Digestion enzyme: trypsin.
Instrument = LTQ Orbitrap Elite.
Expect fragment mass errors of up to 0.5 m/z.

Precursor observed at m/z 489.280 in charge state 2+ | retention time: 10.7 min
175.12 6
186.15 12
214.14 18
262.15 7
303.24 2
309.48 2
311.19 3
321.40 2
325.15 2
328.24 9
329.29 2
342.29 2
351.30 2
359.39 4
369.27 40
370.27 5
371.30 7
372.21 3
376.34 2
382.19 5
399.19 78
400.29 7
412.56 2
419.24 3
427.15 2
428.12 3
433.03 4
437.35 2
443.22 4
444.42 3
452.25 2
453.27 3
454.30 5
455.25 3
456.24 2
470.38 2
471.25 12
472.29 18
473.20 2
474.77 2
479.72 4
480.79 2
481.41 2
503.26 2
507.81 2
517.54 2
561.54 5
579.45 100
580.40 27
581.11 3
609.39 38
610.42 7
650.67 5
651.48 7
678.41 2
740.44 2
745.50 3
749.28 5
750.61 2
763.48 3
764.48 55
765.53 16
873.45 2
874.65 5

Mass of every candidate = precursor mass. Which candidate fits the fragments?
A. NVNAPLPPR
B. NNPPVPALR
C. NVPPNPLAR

Pick A, NVNAPLPPR. Matched fragment ions of the b and y series: 9 for A, 4 for B and 6 for C.

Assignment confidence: 99%
Assignments: 579.45 = y5+ | 399.19 = b4+ | 764.48 = y7+ | 369.27 = y3+ | 609.39 = b6+ | 580.40 = y5+ isotope | 214.14 = b2+ | 765.53 = y7+ isotope | 186.15 = a2+ | 328.24 = b3+ | 371.30 = a4+ | 400.29 = b4+ isotope | 610.42 = b6+ isotope | 175.12 = y1+ | 370.27 = y3+ isotope | 382.19 = b4-NH3+ | 311.19 = b3-NH3+ | 678.41 = a7+